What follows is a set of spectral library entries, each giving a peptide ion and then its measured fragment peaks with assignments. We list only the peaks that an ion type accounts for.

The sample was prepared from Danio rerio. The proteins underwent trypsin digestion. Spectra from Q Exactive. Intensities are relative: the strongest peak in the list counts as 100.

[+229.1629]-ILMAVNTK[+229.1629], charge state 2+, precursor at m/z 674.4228
230.170: 100 <intact tag>
315.259: 13 <a1+>
343.254: 17 <b1+>
376.276: 27 <y1+>
456.338: 16 <b2+>
477.324: 7 <y2+>
574.344: 2 <y3-NH3+>
587.381: 11 <b3+>
591.368: 8 <y3+>
658.413: 9 <b4+>
690.435: 2 <y4+>
757.482: 2 <b5+>
892.511: 3 <y6+>
1005.592: 6 <y7+>
How sure: 99%

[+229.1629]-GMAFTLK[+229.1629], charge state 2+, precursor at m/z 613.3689
104.054: 4 <Imm-M>
120.081: 41 <Imm-F>
230.170: 100 <intact tag>
287.192: 11 <b1+>
376.276: 47 <y1+>
390.237: 10 <a2+>
418.232: 6 <b2+>
489.269: 13 <b3+>
489.360: 6 <y2+>
590.409: 9 <y3+>
608.342: 4 <a4+>
636.338: 13 <b4+>
737.386: 5 <b5+>
How sure: 99%